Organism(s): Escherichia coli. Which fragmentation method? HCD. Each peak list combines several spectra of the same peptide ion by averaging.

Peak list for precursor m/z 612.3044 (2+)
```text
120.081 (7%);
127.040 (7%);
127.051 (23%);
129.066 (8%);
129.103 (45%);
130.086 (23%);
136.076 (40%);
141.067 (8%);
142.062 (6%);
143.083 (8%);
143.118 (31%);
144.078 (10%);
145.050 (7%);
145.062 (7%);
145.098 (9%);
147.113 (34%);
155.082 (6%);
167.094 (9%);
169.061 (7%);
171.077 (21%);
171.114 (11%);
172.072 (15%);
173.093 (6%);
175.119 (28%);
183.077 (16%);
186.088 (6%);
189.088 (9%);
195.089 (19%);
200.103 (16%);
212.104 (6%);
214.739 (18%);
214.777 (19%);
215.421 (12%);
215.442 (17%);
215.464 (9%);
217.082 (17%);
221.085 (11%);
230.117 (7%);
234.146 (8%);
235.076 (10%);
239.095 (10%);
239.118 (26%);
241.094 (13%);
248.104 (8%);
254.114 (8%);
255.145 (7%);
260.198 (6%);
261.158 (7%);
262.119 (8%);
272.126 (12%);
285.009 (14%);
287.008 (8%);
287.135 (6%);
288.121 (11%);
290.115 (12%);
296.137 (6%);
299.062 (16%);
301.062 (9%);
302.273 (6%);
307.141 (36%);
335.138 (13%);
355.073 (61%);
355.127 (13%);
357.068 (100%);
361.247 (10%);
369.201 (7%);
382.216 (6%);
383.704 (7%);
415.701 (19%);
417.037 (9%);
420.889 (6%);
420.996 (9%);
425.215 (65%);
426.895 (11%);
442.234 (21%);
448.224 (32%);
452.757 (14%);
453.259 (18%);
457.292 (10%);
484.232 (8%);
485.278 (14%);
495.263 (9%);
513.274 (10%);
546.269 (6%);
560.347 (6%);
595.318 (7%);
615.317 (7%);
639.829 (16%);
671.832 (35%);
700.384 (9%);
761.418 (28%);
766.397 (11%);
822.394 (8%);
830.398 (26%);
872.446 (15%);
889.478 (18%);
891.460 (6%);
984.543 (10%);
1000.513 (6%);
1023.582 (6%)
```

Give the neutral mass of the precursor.
It comes to 1222.594 Da, via (m/z − 1.00728) × 2.

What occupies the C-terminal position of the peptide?
Lysine, K.

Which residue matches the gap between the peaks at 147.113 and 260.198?
The separation is 113.085, consistent with leucine or isoleucine (L/I) at residue mass 113.084.

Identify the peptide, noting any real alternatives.
NY[Carbamidomethyl]QSNAQTIK (99%)

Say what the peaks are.
147.11 [y1 +K] | 260.20 [y2 +I] | 361.25 [y3 +T] | 560.35 [y5 +AQ] | 761.42 [y7 +SN] | 889.48 [y8 +Q] | 335.14 [b2 +NY[Carbamidomethyl]] | 129.10 [y1-18] | 130.09 [y1-17] | 872.45 [y8-17] | 307.14 [a2] | 136.08 [imm Y]

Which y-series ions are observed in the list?
y1, y2, y3, y5, y7 and y8.